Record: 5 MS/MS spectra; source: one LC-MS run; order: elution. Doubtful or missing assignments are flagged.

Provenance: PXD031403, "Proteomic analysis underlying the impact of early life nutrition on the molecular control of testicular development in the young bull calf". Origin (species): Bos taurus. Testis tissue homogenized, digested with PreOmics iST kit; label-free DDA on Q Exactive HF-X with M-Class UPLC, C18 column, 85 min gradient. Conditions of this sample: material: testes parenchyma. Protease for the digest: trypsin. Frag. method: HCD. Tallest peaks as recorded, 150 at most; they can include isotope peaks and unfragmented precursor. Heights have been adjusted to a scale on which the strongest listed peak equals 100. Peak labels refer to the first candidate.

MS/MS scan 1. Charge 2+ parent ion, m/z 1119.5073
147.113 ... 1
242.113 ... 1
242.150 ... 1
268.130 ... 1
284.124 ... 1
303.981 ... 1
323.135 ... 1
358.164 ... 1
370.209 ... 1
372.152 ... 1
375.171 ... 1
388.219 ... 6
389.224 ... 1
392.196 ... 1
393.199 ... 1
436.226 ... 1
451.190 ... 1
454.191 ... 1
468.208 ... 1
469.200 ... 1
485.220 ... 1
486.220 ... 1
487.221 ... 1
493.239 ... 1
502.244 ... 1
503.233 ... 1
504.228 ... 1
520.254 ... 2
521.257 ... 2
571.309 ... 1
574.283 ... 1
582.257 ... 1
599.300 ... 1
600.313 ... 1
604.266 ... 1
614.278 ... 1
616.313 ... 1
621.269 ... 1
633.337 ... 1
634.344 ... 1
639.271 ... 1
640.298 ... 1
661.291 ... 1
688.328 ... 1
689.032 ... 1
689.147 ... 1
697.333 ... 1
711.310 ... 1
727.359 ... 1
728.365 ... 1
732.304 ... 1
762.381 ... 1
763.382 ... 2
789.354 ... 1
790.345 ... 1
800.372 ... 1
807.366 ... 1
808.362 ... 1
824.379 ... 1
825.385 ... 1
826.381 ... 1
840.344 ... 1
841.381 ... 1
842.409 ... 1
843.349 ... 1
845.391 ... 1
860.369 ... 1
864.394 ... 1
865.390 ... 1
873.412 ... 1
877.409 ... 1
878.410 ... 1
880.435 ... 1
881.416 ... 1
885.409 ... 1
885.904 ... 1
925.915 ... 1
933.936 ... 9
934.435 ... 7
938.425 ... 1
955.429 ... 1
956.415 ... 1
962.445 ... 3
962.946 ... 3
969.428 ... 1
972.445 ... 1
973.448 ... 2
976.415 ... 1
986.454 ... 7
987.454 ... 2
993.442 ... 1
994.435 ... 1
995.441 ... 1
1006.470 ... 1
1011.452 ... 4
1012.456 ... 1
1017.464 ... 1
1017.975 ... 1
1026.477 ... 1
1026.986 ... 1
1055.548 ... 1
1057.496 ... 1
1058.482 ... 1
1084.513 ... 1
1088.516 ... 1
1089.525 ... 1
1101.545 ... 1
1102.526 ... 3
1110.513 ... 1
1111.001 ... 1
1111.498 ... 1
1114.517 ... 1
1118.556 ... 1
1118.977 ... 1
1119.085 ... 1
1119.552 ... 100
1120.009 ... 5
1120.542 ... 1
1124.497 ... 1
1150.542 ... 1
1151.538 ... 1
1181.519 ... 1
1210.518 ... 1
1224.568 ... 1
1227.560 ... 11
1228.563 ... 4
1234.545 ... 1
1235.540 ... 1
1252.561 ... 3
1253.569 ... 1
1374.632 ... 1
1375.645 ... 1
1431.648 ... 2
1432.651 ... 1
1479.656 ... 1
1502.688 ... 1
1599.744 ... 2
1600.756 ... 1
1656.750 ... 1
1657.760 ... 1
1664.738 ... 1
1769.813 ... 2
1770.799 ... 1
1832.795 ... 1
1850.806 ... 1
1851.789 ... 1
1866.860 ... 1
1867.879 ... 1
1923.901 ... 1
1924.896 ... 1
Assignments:
147.113 → y1 +K
388.219 → y4 +P(ox)GA
574.283 → y6 +GE
688.328 → y7 +N
873.412 → y9 +GQ
986.454 → y10 +P(ox)
1057.496 → y11 +A
1114.517 → y12 +G
1227.560 → y13 +P(ox)
614.278 → y13++
1374.632 → y14 +F
1431.648 → y15 +G
1502.688 → y16 +A
1599.744 → y17 +P
800.372 → y17++
1656.750 → y18 +G
1769.813 → y19 +P(ox)
885.409 → y19++
1866.860 → y20 +P
933.936 → y20++
1923.901 → y21 +G
962.445 → y21++
1026.477 → y22++ +Q
372.152 → b4
469.200 → b5 +P
582.257 → b6 +P(ox)
639.271 → b7 +G
807.366 → b9 +PA
864.394 → b10 +G
1011.452 → b11 +F
1124.497 → b12 +P(ox)
1181.519 → b13 +G
1252.561 → b14 +A
1664.738 → b18
1850.806 → b20 +GE
370.209 → y4-H2O
969.428 → y10-NH3
1210.518 → y13-NH3
1017.464 → y22-H2O++
451.190 → b5-H2O
621.269 → b7-H2O
789.354 → b9-H2O
790.345 → b9-NH3
993.442 → b11-H2O
1234.545 → b14-H2O
1832.795 → b20-H2O
1224.568 → a14
1110.513 → prec-H2O++
1111.001 → prec-NH3++
242.113 → int P(ox)GA
268.130 → int GPP(ox)
493.239 → int PP(ox)GPAG
389.224 → y4 13C
865.390 → b10 13C
885.904 → y19++ 13C
934.435 → y20++ 13C
962.946 → y21++ 13C
987.454 → y10 13C
1012.456 → b11 13C
1026.986 → y22++ 13C
1111.498 → prec-NH3++ 13C
1228.563 → y13 13C
1235.540 → b14-H2O 13C
1253.569 → b14 13C
1375.645 → y14 13C
1432.651 → y15 13C
1600.756 → y17 13C
1657.760 → y18 13C
1867.879 → y20 13C
1924.896 → y21 13C
Best hit: GEQGPP(ox)GPAGFP(ox)GAP(ox)GQNGEP(ox)GAK - medium, 75%
Measured neutral mass: 2237.000 Da

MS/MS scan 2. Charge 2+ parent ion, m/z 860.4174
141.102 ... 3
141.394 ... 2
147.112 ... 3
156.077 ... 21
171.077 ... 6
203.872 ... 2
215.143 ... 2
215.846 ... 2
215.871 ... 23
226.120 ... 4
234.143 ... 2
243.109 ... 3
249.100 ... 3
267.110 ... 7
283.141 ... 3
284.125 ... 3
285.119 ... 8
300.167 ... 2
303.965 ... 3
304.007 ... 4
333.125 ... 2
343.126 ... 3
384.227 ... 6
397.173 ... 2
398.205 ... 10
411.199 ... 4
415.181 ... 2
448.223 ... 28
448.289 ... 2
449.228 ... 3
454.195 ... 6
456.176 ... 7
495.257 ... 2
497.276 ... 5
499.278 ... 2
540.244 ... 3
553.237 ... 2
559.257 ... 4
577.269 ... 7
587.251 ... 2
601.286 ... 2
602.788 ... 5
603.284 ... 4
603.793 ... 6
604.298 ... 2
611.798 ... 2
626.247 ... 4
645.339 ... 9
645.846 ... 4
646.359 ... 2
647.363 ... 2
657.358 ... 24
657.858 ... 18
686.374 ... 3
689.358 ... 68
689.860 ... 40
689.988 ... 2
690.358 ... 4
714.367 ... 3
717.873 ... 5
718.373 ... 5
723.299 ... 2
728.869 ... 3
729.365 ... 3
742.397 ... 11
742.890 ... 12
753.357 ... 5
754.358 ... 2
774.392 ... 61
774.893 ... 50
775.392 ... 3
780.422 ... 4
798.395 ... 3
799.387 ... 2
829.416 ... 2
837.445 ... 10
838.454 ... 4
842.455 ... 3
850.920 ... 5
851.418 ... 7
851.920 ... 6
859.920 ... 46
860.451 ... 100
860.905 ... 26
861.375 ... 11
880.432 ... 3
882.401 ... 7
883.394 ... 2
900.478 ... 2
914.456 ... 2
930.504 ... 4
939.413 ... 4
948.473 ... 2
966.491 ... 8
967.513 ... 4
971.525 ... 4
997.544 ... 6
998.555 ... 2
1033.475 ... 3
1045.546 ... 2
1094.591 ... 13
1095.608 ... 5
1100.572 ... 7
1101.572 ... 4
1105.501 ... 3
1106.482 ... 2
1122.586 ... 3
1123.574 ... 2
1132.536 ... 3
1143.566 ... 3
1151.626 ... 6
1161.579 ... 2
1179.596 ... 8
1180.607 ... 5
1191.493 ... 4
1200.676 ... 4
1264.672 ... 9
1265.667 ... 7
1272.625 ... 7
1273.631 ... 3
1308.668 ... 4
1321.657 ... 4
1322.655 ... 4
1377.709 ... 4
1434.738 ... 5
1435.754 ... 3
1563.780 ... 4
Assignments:
147.112 → y1 +K
448.223 → y4 +P(ox)GM
577.269 → y5 +E
900.478 → y8 +PLI
997.544 → y9 +P
499.278 → y9++
1094.591 → y10 +P
1151.626 → y11 +G
1264.672 → y12 +P(ox)
1377.709 → y13 +P(ox)
689.358 → y13++
1434.738 → y14 +G
717.873 → y14++
774.392 → y15++ +P(ox)
343.126 → b4
456.176 → b5 +P(ox)
626.247 → b7 +P(ox)G
723.299 → b8 +P
1143.566 → b12
1272.625 → b13 +E
559.257 → y5-H2O
851.418 → prec-H2O++
171.077 → int P(ox)G
284.125 → int P(ox)GP(ox)
397.173 → int P(ox)GP(ox)P(ox)
454.195 → int P(ox)GP(ox)P(ox)G
449.228 → y4 13C
689.860 → y13++ 13C
690.358 → y13++ 13C2
718.373 → y14++ 13C
774.893 → y15++ 13C
775.392 → y15++ 13C2
851.920 → prec-H2O++ 13C
998.555 → y9 13C
1265.667 → y12 13C
1273.631 → b13 13C
Best hit: GDP(ox)GP(ox)P(ox)GPPPLIEP(ox)GMK - medium, 70%; alternatively GDP(ox)GP(ox)P(ox)GPPPLIEPGM(ox)K - very low, 20%
The fragments leave the site open.
Source protein: Collagen type IV alpha 2 chain (COL4A2, F1N7Q7); Measured neutral mass: 1718.820 Da

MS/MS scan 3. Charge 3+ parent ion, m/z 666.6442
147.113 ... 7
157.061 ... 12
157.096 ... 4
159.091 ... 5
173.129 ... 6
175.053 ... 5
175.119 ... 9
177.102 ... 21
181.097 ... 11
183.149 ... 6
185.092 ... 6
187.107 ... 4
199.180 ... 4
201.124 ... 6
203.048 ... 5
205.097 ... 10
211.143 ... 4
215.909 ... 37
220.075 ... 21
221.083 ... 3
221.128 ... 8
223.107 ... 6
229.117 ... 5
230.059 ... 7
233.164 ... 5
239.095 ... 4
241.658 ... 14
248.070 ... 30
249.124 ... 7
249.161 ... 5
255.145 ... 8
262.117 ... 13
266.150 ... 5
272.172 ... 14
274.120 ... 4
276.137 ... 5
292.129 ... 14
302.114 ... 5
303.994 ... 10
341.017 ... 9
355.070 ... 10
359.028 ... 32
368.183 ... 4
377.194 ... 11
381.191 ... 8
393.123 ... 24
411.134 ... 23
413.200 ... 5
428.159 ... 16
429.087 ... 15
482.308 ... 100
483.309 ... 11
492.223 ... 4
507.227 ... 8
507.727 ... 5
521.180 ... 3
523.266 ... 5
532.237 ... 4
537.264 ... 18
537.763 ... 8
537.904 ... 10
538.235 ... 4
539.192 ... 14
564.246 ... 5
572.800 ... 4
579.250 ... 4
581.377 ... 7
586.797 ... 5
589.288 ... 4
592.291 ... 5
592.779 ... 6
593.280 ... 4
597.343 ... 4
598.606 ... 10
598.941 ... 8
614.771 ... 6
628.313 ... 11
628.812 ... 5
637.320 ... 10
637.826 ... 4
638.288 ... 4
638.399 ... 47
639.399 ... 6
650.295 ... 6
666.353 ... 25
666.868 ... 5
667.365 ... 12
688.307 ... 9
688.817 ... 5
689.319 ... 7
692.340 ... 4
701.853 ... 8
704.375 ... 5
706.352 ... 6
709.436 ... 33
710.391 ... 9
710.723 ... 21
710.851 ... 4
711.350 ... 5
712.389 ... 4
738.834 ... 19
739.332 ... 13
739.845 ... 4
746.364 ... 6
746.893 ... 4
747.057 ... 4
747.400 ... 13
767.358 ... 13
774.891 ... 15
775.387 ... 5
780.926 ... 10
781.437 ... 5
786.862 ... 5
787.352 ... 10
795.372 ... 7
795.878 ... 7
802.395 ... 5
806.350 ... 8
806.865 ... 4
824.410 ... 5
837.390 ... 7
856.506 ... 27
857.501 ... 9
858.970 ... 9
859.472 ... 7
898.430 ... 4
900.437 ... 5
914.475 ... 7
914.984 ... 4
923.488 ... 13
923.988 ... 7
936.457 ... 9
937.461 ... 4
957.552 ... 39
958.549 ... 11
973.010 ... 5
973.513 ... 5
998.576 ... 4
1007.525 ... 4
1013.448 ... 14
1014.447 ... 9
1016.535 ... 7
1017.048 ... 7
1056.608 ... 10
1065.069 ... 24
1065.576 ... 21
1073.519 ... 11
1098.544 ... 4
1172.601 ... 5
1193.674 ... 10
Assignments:
175.119 → y1 +R
377.194 → y3 +AM
492.223 → y4 +N(deam)
579.250 → y5 +S
650.295 → y6 +A
787.352 → y7 +H
1013.448 → y9 +PE
507.227 → y9++
564.246 → y10++ +N
614.771 → y11++ +T
688.307 → y12++ +F
738.834 → y13++ +T
795.372 → y14++ +I
205.097 → b2 +GF
262.117 → b3 +G
786.862 → y14-NH3++
177.102 → a2
507.727 → y9++ 13C
739.332 → y13++ 13C
795.878 → y14++ 13C
1014.447 → y9 13C
Best hit: GFGFITFTNPEHASN(deam)AMR - fairly high, 85%
Molecular formula: C89H128N24O27S; Theoretical neutral mass: 1996.9101 Da; Source protein: RNA binding motif protein 3 (RBM3, F6RBQ9); Measured neutral mass: 1996.911 Da

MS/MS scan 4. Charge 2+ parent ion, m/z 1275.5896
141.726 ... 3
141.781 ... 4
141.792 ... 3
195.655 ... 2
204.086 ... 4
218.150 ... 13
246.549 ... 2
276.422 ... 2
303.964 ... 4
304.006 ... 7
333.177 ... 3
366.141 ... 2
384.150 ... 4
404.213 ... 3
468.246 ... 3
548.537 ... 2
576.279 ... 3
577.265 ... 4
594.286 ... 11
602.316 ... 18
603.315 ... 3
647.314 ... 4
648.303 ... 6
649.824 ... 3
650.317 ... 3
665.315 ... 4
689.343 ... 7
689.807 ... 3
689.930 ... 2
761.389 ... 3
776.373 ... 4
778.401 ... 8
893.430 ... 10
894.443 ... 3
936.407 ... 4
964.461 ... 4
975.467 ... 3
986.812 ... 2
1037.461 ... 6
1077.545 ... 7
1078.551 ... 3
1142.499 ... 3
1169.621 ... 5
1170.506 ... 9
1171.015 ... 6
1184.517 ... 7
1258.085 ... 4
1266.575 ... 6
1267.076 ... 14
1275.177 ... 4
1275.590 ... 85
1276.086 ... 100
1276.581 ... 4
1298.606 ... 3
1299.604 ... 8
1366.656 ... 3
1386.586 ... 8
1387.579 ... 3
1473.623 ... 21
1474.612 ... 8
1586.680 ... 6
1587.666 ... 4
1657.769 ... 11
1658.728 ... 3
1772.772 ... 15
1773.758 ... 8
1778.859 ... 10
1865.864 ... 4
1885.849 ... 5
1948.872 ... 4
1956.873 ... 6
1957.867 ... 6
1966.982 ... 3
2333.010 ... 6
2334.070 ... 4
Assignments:
218.150 → y2 +AK
333.177 → y3 +D
404.213 → y4 +A
602.316 → y6 +PT
689.343 → y7 +S
776.373 → y8 +S
936.407 → y9 +C(cam)
1037.461 → y10 +T
1184.517 → y11 +F
1386.586 → y13 +SD
1473.623 → y14 +S
1586.680 → y15 +L
1657.769 → y16 +A
1772.772 → y17 +D
1885.849 → y18 +I
1956.873 → y19 +A
1170.506 → y23++
594.286 → b6
665.315 → b7 +A
778.401 → b8 +I
893.430 → b9 +D
964.461 → b10 +A
1077.545 → b11 +L
1366.656 → b14 +SSD
1948.872 → b19
2333.010 → b23
576.279 → b6-H2O
577.265 → b6-NH3
647.314 → b7-H2O
648.303 → b7-NH3
761.389 → b8-NH3
1266.575 → prec-H2O++
1267.076 → prec-NH3++
1275.590 → prec++
384.150 → int GPND
603.315 → y6 13C
1078.551 → b11 13C
1171.015 → y23++ 13C
1276.086 → prec++ 13C
1276.581 → prec++ 13C2
1387.579 → y13 13C
1957.867 → y19 13C
Best hit: PLGPNDAIDALSSDFTC(cam)SSPTADAK - high, 99%
Molecular formula: C107H168N28O42S; Theoretical neutral mass: 2549.1592 Da; Measured neutral mass: 2549.165 Da

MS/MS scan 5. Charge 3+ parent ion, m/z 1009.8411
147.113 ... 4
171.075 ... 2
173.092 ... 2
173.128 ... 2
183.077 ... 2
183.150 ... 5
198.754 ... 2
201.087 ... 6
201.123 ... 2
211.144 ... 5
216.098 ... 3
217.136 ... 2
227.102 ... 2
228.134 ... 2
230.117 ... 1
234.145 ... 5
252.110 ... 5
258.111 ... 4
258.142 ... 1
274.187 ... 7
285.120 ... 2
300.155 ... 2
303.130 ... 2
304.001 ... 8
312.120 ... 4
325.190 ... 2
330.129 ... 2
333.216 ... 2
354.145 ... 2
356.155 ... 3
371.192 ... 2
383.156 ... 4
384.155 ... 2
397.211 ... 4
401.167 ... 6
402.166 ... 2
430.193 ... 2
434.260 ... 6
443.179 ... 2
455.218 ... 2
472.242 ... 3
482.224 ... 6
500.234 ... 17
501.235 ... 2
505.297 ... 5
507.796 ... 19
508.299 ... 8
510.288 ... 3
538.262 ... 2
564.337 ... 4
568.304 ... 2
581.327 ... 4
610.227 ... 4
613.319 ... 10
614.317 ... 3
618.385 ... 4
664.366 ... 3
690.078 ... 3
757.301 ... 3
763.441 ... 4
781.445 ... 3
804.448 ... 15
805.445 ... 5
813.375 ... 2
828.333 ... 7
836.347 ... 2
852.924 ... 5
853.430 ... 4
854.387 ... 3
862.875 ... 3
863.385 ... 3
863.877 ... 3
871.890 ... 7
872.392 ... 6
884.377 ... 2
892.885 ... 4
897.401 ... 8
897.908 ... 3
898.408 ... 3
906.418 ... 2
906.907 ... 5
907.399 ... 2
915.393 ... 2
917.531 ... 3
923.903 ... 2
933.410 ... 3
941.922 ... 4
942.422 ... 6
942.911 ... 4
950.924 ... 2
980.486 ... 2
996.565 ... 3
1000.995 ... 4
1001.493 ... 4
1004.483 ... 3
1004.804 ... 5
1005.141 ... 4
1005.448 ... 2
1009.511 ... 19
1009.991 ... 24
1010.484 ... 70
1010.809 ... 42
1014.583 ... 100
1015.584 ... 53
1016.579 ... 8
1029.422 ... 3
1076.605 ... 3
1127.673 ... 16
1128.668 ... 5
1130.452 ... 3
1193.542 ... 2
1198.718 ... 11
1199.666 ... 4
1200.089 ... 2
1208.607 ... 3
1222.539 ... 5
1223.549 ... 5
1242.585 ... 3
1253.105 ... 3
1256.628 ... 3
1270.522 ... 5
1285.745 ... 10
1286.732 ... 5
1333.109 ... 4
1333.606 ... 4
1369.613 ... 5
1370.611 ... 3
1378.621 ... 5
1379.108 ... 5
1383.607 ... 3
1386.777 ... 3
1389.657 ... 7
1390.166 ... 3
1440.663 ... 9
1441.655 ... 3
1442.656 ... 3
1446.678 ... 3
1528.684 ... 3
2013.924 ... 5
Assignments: -
Best hit: none found
Measured neutral mass: 3026.501 Da